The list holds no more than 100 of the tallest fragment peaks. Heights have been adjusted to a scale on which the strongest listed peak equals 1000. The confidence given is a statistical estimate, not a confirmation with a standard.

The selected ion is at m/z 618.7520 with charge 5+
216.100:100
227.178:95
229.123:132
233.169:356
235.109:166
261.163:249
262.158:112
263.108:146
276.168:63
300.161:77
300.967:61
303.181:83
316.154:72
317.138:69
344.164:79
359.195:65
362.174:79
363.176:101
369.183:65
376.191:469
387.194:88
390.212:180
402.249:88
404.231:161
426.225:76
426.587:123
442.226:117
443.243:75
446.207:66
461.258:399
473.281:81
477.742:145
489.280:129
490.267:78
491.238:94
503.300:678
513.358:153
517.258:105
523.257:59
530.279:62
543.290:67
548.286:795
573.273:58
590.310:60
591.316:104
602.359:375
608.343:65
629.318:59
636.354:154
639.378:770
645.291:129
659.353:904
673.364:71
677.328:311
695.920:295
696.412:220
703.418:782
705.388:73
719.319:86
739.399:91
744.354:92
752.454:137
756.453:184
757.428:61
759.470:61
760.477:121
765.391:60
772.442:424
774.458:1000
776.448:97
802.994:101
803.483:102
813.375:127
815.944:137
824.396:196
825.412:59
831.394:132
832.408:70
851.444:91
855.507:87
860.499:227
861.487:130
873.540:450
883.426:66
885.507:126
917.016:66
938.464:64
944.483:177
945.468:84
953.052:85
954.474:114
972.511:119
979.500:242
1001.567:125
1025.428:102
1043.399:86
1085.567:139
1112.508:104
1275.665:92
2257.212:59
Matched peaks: 513.358 = y4, 276.168 = y7+++ +PTD, 639.378 = y11++, 426.587 = y11+++, 695.920 = y12++ +L, 752.454 = y13++ +I, 802.994 = y14++ +T, 860.499 = y15++ +D, 645.291 = b7, 744.354 = b8 +V, 831.394 = b9 +S, 944.483 = b10 +L, 629.318 = b13++ +LEA, 813.375 = b9-H2O
Peptide call: KEGN(+0.98)ASGVSLLEALDTILPPTRPTDKPLR
ID confidence: likely, 70%
Alternative assignments: none
Measured neutral mass: 3088.724 Da

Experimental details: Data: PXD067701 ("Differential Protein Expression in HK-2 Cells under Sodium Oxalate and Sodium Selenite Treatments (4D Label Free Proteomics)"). The sample originates from Homo sapiens. Sample conditions: strain: HK-2; material: cells. Digest: trypsin. Instrument = Q Exactive; fragmentation = HCD.